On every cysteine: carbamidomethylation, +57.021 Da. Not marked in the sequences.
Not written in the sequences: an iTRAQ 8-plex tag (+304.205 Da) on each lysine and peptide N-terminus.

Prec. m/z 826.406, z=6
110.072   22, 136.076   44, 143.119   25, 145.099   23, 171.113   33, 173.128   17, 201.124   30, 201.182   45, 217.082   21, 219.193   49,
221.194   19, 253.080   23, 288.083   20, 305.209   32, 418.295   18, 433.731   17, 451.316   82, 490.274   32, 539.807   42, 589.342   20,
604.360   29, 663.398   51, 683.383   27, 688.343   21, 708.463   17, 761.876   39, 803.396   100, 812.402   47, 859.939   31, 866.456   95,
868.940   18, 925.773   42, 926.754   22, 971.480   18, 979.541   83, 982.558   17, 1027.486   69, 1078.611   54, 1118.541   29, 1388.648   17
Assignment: GLEFDLVVAVTDGDADSAVPNLHENTEYNHYGSHGVYPDK
ID confidence: 60%
Precursor neutral mass: 4952.392 Da
Annotated peaks:
110.072   22 = H immonium, 136.076   44 = Y immonium, 143.119   25 = int VA-CO, 145.099   23 = none, 171.113   33 = int VA, 173.128   17 = int VT-CO, 201.124   30 = int VT, 201.182   45 = none, 217.082   21 = int TD, 219.193   49 = none,
221.194   19 = none, 253.080   23 = none, 288.083   20 = int DGD, 305.209   32 = none, 418.295   18 = none, 433.731   17 = none, 451.316   82 = y1, 490.274   32 = none, 539.807   42 = none, 589.342   20 = none,
604.360   29 = b3, 663.398   51 = y3, 683.383   27 = none, 688.343   21 = none, 708.463   17 = none, 761.876   39 = none, 803.396   100 = none, 812.402   47 = none, 859.939   31 = none, 866.456   95 = b5,
868.940   18 = none, 925.773   42 = y21³⁺, 926.754   22 = none, 971.480   18 = none, 979.541   83 = b6, 982.558   17 = y6, 1027.486   69 = y15-NH3²⁺, 1078.611   54 = b7, 1118.541   29 = none, 1388.648   17 = none

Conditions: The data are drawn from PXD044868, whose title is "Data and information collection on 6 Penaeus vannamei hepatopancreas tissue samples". This sample is of Penaeus vannamei origin. The sample: material: hepatopancreas; treatment: white spot syndrome virus infection; time: 12 h post infection. Cleaved with trypsin. The spectra were recorded on Q Exactive HF.